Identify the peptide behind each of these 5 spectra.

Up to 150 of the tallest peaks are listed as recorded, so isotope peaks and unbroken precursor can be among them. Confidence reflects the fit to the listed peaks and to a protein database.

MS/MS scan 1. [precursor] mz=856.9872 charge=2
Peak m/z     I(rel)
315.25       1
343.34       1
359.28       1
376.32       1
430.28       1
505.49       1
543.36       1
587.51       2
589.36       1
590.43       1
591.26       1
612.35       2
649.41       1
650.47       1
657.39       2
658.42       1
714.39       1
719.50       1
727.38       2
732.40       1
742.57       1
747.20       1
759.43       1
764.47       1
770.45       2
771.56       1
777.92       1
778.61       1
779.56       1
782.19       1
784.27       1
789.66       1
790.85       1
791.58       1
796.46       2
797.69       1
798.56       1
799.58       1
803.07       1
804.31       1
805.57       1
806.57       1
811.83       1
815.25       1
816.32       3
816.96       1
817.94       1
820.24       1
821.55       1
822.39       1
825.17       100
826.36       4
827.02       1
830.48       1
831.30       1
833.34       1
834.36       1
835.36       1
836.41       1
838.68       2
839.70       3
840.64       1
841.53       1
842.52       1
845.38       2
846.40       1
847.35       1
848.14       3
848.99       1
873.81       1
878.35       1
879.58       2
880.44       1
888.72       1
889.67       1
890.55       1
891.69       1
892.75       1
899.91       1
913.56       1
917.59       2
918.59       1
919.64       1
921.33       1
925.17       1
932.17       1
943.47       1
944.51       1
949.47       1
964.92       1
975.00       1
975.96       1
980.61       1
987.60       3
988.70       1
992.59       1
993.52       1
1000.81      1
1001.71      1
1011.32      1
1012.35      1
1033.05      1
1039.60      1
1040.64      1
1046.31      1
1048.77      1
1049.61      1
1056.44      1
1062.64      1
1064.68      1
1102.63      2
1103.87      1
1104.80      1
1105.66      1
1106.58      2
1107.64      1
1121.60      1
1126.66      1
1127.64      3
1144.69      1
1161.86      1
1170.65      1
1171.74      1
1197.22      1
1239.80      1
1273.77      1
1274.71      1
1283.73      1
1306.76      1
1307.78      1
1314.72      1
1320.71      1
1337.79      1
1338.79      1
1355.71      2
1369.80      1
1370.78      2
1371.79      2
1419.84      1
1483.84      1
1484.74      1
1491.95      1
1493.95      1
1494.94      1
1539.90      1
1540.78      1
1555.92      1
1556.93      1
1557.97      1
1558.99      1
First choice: [TMT6plex]-LSINLFM[Oxidation]GSEK[TMT6plex], probability 0.90
Elemental formula: C71[13C]8H131N15[15N]2O22S | Explained intensity: 3% | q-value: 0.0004
Peak labels:
b4: 657.39
b4 13C: 658.42
precursor-H2O++: 848.14

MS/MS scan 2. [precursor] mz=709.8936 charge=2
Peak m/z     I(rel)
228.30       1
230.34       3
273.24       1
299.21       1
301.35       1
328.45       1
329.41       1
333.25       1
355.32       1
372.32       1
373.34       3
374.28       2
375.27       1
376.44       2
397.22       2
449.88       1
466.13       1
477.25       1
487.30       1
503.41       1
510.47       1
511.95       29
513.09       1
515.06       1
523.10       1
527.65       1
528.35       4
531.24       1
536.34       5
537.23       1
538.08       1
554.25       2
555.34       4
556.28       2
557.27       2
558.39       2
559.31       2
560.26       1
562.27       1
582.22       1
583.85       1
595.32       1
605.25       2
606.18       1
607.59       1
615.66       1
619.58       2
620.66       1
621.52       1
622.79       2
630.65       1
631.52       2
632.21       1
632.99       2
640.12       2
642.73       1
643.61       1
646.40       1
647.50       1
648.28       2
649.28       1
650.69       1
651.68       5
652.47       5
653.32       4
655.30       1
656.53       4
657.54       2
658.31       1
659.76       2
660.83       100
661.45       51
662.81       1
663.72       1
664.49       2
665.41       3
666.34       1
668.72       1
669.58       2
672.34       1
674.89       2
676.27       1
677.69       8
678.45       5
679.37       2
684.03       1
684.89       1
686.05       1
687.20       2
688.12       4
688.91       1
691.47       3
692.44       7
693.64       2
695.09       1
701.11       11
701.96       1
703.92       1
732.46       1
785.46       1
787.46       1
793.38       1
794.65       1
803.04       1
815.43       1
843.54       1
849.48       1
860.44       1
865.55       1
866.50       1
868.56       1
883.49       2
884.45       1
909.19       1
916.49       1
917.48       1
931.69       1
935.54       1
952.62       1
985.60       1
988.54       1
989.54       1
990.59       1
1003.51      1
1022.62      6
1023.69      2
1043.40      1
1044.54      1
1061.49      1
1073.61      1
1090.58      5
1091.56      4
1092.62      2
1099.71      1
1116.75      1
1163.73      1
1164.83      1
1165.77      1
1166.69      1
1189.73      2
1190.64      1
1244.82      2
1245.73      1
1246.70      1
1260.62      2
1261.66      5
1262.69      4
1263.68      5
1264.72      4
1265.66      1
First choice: [TMT6plex]-VTEQQTSIQR, probability 0.90
Elemental formula: C56[13C]4H104N17[15N]O21 | Explained intensity: 4% | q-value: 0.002
Peak labels:
b4: 687.20
precursor-H2O++: 701.11
y9: 1090.58

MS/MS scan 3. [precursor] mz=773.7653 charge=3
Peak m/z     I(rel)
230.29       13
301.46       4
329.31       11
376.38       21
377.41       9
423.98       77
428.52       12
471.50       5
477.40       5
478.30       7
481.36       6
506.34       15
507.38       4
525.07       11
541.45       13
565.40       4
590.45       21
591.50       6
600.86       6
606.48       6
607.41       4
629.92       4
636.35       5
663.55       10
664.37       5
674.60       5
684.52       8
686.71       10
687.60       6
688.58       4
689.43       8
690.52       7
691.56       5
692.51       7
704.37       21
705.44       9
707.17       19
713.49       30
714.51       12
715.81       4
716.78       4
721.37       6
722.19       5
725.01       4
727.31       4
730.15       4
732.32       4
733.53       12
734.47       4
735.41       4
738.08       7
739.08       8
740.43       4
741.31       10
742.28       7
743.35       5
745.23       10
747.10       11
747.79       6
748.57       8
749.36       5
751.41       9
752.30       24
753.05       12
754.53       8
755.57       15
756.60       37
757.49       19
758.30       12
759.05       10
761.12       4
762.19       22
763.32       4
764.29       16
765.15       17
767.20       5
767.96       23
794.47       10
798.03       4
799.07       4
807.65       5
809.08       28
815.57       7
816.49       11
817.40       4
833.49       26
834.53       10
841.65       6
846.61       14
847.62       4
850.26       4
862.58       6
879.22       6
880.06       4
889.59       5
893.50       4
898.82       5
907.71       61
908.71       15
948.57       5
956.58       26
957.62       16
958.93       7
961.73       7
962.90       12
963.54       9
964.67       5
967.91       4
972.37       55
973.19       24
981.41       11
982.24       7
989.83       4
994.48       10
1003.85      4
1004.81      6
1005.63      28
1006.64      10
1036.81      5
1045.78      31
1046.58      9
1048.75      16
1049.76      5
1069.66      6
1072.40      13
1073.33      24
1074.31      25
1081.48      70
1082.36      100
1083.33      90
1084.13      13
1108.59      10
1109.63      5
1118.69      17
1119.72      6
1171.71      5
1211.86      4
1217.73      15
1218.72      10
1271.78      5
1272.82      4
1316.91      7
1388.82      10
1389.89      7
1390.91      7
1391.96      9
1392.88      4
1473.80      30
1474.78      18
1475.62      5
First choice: [TMT6plex]-FEGGSSLSNYSDLK[TMT6plex]K[TMT6plex], probability 0.99
Elemental formula: C95[13C]12H170N21[15N]3O32 | Explained intensity: 25% | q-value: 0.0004
Peak labels:
y1: 376.38
y3++: 423.98
b2: 506.34
b2 13C: 507.38
y5++: 525.07
y7++: 663.55
b5-H2O: 689.43
y8++: 707.17
y2: 733.53
y2 13C: 734.47
precursor-H2O+++: 767.96
b6: 794.47
y3: 846.61
y3 13C: 847.62
y12++: 879.22
y13++ or b7: 907.71
y4: 961.73
y14++: 972.37
b8: 994.48
y5: 1048.75
y5 13C: 1049.76
b9: 1108.59
b9 13C: 1109.63
y6: 1211.86
b10: 1271.78
b10 13C: 1272.82
b12: 1473.80
b12 13C: 1474.78

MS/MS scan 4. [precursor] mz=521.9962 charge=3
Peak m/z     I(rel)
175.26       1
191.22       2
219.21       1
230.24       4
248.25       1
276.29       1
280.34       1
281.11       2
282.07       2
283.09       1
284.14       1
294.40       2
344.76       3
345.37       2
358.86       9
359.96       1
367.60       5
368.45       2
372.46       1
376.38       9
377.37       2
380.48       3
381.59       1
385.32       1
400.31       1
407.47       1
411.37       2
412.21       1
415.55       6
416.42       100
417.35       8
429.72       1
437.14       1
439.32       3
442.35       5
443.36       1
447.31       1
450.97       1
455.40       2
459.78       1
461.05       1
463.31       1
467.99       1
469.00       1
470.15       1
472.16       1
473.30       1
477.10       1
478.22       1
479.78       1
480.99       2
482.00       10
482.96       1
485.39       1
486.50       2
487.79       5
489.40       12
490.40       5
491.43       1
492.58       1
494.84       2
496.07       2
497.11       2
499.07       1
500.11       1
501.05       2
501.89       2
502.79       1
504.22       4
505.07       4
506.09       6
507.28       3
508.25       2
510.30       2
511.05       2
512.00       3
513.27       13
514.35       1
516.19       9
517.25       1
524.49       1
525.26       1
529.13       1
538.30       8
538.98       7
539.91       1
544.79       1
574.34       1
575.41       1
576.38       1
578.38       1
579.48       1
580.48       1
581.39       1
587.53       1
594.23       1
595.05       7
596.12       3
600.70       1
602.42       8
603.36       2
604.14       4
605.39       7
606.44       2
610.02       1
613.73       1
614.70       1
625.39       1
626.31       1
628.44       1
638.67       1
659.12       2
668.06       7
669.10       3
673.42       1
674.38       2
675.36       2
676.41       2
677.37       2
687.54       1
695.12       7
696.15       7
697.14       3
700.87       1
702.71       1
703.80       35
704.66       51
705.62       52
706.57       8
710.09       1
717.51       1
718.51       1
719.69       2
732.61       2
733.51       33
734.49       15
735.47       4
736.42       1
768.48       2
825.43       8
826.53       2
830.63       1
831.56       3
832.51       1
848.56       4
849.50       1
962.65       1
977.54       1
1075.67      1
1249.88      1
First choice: [TMT6plex]-K[TMT6plex]EDMLLK[TMT6plex], probability 0.99
Elemental formula: C62[13C]12H129N12[15N]3O18S | Explained intensity: 37% | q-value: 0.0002
Peak labels:
b2++ or y4-NH3++: 358.86
y1: 376.38
y1 13C: 377.37
b3++: 416.42
b4++: 482.00
y2: 489.40
y2 13C: 490.40
precursor-H2O+++: 516.19
b5++: 538.30
b6++: 595.05
y3: 602.42
y3 13C: 603.36
y4: 733.51
y4 13C: 734.49
b3: 831.56
b3 13C: 832.51
y5: 848.56
y5 13C: 849.50

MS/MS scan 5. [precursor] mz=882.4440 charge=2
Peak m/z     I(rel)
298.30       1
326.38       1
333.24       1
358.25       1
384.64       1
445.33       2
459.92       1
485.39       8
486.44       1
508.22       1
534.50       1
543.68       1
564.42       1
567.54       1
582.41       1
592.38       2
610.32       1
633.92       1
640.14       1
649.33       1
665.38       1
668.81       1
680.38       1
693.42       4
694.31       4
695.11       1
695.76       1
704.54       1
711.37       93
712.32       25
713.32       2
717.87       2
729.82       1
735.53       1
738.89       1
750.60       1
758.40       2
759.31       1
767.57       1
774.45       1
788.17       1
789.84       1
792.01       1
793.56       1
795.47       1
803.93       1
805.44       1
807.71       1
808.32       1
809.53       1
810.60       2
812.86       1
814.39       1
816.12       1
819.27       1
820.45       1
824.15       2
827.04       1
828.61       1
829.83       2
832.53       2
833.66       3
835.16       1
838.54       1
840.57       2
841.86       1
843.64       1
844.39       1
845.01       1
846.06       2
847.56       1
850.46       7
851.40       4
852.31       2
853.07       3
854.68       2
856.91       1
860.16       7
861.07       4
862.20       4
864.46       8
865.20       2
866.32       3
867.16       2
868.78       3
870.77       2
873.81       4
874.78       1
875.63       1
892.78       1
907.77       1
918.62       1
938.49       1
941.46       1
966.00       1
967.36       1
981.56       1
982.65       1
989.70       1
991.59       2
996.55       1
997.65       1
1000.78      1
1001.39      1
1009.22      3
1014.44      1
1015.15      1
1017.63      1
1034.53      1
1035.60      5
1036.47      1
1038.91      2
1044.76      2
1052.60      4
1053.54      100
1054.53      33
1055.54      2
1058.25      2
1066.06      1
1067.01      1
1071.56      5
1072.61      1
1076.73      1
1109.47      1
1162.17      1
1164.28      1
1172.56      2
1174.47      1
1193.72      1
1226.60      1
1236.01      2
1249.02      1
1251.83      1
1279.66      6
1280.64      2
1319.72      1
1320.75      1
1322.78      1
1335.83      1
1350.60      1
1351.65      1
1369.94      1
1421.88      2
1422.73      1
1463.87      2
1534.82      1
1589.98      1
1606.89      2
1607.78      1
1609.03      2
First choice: [TMT6plex]-AGSFTGTSDPEAAPAR, probability 0.99
Elemental formula: C72[13C]4H119N20[15N]O27 | Explained intensity: 60% | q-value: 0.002
Peak labels:
y5: 485.39
y5 13C: 486.44
y7-NH3: 694.31
y7-NH3 13C: 695.11
y7: 711.37
y7 13C: 712.32
b9-H2O: 1035.60
b9-H2O 13C: 1036.47
b9: 1053.54
b9 13C: 1054.53
y11: 1071.56
y11 13C: 1072.61
b11: 1279.66
b11 13C: 1280.64
b13: 1421.88
b13 13C: 1422.73

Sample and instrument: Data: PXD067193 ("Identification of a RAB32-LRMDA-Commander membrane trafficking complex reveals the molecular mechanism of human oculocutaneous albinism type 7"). Derived from Homo sapiens. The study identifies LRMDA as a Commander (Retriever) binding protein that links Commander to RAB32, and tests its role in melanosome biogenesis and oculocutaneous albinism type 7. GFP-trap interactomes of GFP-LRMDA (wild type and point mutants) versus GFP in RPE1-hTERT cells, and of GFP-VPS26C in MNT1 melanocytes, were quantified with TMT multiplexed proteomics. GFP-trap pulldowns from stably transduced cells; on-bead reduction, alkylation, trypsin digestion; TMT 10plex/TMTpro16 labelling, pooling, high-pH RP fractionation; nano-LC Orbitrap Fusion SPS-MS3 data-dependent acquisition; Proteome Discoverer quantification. The sample: material: GFP-trap pulldown from cultured cells; treatment: GFP-trap pull-down; method: TMT 10plex, high-pH fractionated, SPS-MS3, Proteome Discoverer result file. The peptides result from digestion with trypsin. The fragments were produced by CID. MS2 resolution: low (0.5 m/z tolerance).